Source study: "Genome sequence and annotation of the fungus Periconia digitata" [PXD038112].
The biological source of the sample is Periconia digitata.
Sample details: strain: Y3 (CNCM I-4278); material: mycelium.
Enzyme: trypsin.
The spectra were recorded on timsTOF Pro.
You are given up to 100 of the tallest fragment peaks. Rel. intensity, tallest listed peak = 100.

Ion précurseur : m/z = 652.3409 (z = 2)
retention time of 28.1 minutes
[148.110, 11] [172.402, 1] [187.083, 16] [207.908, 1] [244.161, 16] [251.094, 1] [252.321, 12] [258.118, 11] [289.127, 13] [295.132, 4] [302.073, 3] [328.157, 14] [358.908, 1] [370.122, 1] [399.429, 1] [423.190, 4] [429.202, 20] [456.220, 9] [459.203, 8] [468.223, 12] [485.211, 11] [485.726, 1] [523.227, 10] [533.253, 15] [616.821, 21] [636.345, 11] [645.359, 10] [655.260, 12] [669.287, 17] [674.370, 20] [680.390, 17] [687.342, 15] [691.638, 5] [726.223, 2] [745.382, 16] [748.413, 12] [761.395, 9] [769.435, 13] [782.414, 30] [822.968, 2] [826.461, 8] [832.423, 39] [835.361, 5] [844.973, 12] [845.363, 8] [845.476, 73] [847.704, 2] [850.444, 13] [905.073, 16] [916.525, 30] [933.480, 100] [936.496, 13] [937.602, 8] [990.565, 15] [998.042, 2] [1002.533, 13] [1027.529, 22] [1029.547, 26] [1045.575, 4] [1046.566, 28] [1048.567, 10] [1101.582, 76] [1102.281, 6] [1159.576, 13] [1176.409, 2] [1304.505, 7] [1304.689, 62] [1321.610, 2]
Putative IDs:
1) AMGGAAPLIDYPK - uncertain
2) AWLTAQQNLMK - outside chance
More than one peptide fits the precursor and some of the fragments.
Observed mass: 1302.667 Da
Fragment ions, assuming the first: {"244.161": "y2", "459.203": "b6", "616.821": "y12²⁺", "748.413": "y6", "782.414": "b9", "845.476": "y7", "916.525": "y8", "1027.529": "y10-NH3", "1101.582": "y11"}